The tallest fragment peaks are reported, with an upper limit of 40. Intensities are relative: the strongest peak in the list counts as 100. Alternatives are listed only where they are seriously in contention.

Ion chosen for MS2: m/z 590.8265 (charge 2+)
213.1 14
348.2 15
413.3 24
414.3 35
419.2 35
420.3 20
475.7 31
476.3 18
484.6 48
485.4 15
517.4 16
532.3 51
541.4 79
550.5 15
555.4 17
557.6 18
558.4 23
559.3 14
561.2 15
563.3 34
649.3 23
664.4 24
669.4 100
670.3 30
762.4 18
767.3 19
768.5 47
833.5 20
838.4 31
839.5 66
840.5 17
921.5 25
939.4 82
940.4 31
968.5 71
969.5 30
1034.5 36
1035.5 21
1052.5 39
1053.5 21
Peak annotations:
- y4, 414.3
- b4, 517.4
- y6, 664.4
- b6, 767.3
- y7, 838.4
- b8, 921.5
- y8, 939.4
- y8+i, 940.4
- b9, 1034.5
- y9, 1052.5
- y9+i, 1053.5
Proposed sequence: KLTC(pam)SYPGIK
Certainty: probable
Formula: C53H89N13O15S | Precursor mass error: +5.3 ppm | Share of listed intensity explained: 28% | Bonds covered: 7 of 9 | Protein: Phosphoribulokinase, chloroplastic (At1g32060, P25697) | Organism: Arabidopsis thaliana | Residues the ladder does not order: S5-Y6, P7-G8

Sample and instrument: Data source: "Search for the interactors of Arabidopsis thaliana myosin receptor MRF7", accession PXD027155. The sample was prepared from Arabidopsis thaliana. Conditions of this sample: strain: Col-0; material: whole seedlings; genotype: overexpression of GFP-ΔMRF7 (lacking DUF593); treatment: GFP-Trap pull-down; time: 2 weeks; medium: half-strength MS agar; extract: GFP-Trap co-immunoprecipitate, in-gel trypsin digest. Enzyme used for proteolysis: trypsin. Instrument: LTQ Orbitrap Velos (fragmentation by CID). Low-resolution MS/MS; allow 0.5 m/z on fragment masses.